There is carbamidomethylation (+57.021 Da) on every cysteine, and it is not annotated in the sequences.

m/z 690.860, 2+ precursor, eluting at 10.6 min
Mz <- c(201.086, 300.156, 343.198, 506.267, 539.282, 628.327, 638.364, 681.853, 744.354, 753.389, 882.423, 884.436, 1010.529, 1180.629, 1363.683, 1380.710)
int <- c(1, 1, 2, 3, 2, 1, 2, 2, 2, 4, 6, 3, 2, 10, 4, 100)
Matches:
  AEGLKEDAYTKR 0.90
Elemental formula: C59H97N17O21; Theoretical neutral mass: 1379.7045 Da; Explained intensity: 88%; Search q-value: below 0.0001; Residues whose order the peaks leave open: A1-E2, G3-L4, A8-R12
Fragment matches:
201.086 → b2
628.327 → b6
638.364 → y5
681.853 → prec-H2O++
753.389 → y6
882.423 → y7
1010.529 → y8
1180.629 → y10
1380.710 → prec

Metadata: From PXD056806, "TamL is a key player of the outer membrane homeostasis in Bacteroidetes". The sample comes from Flavobacterium johnsoniae. Conditions of this sample: medium: CYE medium. Digestion protease: trypsin. Recorded on timsTOF Pro.